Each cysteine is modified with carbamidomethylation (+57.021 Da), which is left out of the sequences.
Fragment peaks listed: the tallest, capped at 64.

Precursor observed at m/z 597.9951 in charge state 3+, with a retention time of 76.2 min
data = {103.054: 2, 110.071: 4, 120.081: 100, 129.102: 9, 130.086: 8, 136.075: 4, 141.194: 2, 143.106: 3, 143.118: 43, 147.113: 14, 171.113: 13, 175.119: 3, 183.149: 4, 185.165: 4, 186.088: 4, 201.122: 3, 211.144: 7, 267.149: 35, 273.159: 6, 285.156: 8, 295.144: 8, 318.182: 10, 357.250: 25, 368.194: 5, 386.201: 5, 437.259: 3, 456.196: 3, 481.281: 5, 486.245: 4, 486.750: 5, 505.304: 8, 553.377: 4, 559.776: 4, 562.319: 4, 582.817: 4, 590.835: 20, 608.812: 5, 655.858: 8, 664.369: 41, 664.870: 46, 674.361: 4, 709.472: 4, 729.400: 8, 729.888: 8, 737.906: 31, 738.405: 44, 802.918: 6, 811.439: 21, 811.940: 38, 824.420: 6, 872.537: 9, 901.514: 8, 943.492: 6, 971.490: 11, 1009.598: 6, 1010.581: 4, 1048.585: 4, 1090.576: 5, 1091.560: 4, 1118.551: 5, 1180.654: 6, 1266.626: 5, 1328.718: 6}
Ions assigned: 110.07 [imm(H)], 120.08 [imm(F)], 129.10 [y1-H2O], 130.09 [y1-NH3], 136.08 [imm(Y)], 143.12 [a2], 147.11 [y1], 171.11 [b2], 183.15 [internal-PL-CO], 211.14 [internal-PL], 267.15 [internal-FF-CO], 295.14 [internal-FF], 318.18 [b3], 357.25 [y3], 505.30 [y8²⁺], 553.38 [y5], 562.32 [y9²⁺], 590.84 [y10²⁺], 655.86 [y11-NH3²⁺], 664.37 [y11²⁺], 664.87 [y11²⁺ isotope], 709.47 [y6], 737.91 [y12²⁺], 738.41 [y12²⁺ isotope], 802.92 [y13-NH3²⁺], 811.44 [y13²⁺], 811.94 [y13²⁺ isotope], 872.54 [y7], 1009.60 [y8], 1180.65 [y10]
Interpretation: GLFFFGNHYRPVPLK (99%)
Monoisotopic mass: 1790.9620 Da | Cleavages seen: 11 of 14 | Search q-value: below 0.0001 | Protein: Activating signal cointegrator 1 complex subunit 3 family 1 ASCC3L1, putative (TGME49_223390, S8G5E6) | Organism: Toxoplasma gondii | Measured neutral mass: 1790.963 Da

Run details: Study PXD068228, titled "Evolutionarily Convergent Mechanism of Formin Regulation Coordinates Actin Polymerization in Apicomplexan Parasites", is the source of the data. Species: Toxoplasma gondii ME49. Protease: trypsin. Acquired on Orbitrap Eclipse.